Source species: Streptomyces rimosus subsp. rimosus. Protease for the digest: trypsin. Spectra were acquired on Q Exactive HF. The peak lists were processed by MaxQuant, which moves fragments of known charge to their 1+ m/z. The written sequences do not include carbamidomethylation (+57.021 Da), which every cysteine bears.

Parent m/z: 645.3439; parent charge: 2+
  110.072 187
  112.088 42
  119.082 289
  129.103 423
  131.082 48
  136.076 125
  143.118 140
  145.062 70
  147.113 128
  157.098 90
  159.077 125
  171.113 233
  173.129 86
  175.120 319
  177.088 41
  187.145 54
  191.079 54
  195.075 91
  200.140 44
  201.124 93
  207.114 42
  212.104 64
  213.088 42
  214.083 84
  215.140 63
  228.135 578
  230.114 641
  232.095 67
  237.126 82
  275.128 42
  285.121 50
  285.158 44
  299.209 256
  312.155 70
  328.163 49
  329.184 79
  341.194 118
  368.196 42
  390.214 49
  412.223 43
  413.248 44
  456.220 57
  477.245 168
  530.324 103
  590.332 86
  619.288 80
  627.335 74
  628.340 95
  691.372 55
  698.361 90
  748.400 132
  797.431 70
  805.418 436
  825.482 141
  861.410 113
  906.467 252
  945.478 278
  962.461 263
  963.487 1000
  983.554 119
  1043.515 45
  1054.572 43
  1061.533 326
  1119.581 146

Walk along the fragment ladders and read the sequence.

With a charge of 2+, the precursor at m/z 645.3439 amounts to 1288.673 Da as a neutral molecule.

y series | from C-terminus | start H2O + H+ (19.018):
y1 175.120: +156.102 = R
y? 390.214: +215.094 = a gap, perhaps N + T, or Q + S
y? 477.245: +87.031 = S
y? 590.332: +113.087 = L/I
y? 691.372: +101.040 = T
y? 748.400: +57.028 = G
y? 805.418: +57.018 = G
y? 906.467: +101.049 = T
y? 963.487: +57.020 = G
y? 1119.581: +156.094 = a gap, perhaps R, or G + V
Gap between the last y ion and the whole peptide (MH+): 170.10 = a gap, perhaps A + V, or G + L/I

From the N-terminus, the b series, with one proton (1.007) as its origin:
b2 171.113: +170.106 = a gap, perhaps A + V, or G + L/I
b3 228.135: +57.022 = G

From b 228.135, y 963.487 and the neutral mass: 99.07 = V

Sequence with mass gaps: [gap 170.106]GVGTGGTLS[gap 215.094]R. Each L may be isoleucine.

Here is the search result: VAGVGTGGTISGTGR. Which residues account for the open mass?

The gap of 170.106 is VA, calculated 170.106.
The gap of 215.094 is GTG, calculated 215.091.
Peptide mass: 1288.674 Da (calculated).

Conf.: 99%
Identified fragments: {"112.09": "immonium R-NH3", "129.10": "internal-GV-CO", "131.08": "internal-GT-CO", "143.12": "a2", "145.06": "internal-SG", "157.10": "internal-GV", "159.08": "internal-GT", "171.11": "b2", "173.13": "internal-IS-CO", "175.12": "y1", "187.15": "internal-TI-CO", "200.14": "a3", "201.12": "internal-IS", "215.14": "internal-TI", "228.14": "b3", "285.16": "internal-AGVG", "329.18": "internal-GGTI", "390.21": "y4", "477.25": "y5", "590.33": "y6", "691.37": "y7", "748.40": "y8", "805.42": "y9", "906.47": "y10", "945.48": "y11-H2O", "963.49": "y11", "1119.58": "y13"}